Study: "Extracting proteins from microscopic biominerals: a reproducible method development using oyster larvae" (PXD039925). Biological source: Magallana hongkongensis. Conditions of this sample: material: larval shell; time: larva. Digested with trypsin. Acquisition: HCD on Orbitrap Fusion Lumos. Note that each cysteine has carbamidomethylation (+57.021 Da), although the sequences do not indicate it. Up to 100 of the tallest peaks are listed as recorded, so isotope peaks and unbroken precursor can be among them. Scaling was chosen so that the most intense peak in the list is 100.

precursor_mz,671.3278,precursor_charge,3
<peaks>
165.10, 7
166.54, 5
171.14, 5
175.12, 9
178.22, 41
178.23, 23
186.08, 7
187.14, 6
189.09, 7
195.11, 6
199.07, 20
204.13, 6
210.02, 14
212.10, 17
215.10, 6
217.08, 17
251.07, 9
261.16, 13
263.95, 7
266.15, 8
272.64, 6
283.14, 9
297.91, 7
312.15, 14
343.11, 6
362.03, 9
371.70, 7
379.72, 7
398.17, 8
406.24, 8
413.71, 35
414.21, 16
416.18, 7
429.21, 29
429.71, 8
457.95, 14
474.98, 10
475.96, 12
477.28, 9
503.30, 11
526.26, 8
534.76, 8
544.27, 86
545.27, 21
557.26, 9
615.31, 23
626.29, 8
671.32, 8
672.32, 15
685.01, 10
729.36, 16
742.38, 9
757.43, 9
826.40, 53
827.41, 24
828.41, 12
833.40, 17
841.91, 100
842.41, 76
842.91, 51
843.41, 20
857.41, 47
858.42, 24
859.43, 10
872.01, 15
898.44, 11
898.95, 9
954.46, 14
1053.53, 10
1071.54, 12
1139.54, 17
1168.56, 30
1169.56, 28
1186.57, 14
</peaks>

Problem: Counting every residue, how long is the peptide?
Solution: The peptide has 19 residues.

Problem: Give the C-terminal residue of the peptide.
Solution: Residue: lysine (K).

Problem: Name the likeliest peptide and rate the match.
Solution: Q(+0.98)SLPERPYVDPNAPGEGGK
Estimated confidence: very strong

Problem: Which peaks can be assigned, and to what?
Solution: y2 204.13 | y3 261.16 | y6 544.27 | y6^2+ 272.64 | y7 615.31 | y9 826.40 | y9^2+ 413.71 | y16^2+ 841.91 | b2 217.08 | b9 1071.54 | b10 1186.57 | y5-H2O 429.21 | y6-H2O 526.26 | y16-NH3^2+ 833.40 | b2-H2O 199.07 | b3-H2O 312.15 | b8-H2O 954.46 | b9-H2O 1053.53 | b10-H2O 1168.56 | a2 189.09 | int. PN 212.10 | int. VD 215.10 | int. PNA 283.14 | int. DPNA 398.17 | int. PERPYV 742.38 | y9^2+ M+1 414.21 | y6 M+1 545.27 | y9 M+1 827.41 | y9 M+2 828.41 | y16^2+ M+1 842.41 | y16^2+ M+2 842.91 | y16^2+ M+3 843.41 | b10-H2O M+1 1169.56

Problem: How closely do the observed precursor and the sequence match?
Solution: Theory gives m/z 671.3288; the error is then -1.5 ppm.

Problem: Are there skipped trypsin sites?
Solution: Missed cleavages: none.

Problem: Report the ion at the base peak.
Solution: m/z 841.91 = y16^2+; the last 16 residues (PERPYVDPNAPGEGGK), charge 2+.

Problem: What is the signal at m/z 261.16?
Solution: m/z 261.16 is y3: the last 3 residues (GGK), charge 1+.